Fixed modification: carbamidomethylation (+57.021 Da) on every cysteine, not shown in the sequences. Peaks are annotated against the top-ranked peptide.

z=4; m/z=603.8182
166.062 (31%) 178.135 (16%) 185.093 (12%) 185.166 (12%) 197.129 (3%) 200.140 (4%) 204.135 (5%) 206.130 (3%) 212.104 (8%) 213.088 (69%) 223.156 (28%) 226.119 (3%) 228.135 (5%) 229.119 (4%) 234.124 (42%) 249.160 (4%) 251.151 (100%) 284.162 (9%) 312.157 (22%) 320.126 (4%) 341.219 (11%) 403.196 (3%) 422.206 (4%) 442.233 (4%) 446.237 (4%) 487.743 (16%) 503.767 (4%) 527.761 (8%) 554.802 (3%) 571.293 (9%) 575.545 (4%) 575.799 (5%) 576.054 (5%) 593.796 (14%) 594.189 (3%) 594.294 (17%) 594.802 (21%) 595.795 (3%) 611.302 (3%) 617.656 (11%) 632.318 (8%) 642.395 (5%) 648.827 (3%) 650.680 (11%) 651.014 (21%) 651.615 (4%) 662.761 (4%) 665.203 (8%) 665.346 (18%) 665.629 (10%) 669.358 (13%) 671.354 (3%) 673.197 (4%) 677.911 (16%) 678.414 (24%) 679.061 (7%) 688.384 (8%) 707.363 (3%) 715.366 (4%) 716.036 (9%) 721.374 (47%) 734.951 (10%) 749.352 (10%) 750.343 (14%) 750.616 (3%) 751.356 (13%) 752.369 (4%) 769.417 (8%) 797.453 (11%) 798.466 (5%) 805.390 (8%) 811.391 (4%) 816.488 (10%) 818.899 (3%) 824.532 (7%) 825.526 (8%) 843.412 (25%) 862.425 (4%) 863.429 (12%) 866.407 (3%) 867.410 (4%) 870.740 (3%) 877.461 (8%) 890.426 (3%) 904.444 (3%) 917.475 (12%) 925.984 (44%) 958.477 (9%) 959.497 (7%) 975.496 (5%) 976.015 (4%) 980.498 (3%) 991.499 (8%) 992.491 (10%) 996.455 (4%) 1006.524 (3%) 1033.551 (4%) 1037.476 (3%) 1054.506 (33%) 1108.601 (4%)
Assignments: 204.135 (y2), 446.237 (y4), 632.318 (y5), 843.412 (y7), 422.206 (y7(2+)), 1054.506 (y9), 527.761 (y9(2+)), 769.417 (y13(2+)), 877.461 (y15(2+)), 925.984 (y16(2+)), 617.656 (y16(3+)), 650.680 (y17(3+)), 721.374 (y19(3+)), 575.545 (y20(4+)), 251.151 (b2), 1037.476 (y9-17), 917.475 (y16-17(2+)), 223.156 (a2), 312.157 (int. PDV), 442.233 (int. PTDK), 669.358 (int. PTDKNL), 575.799 (y20(4+) isotope), 576.054 (y20(4+) 2nd isotope), 651.014 (y17(3+) isotope)
Possible identities:
#1 LHPDVPTDKNLKPNPNWNQGK 99%
PTMs: none
Formula: C107H166N32O32
Precursor error: +3.8 ppm
Intensity explained: 39%
Backbone bonds with an ion: 11 of 20
Protein: BCL-6 corepressor (BCOR, Q6W2J9)
Species: Homo sapiens
Neutral mass: 2411.244 Da
Stretches of unproven order: P3-D4, T7-D8, K9-K12, P13-N14, P15-N16, N18-Q19, G20-K21

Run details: The sample analysed here came from Homo sapiens. Sample details: treatment: SP1 motif DNA; method: label-free; reduction/alkylation: TCEP and MMTS. Protein digestion was performed with trypsin. The method of fragmentation was HCD.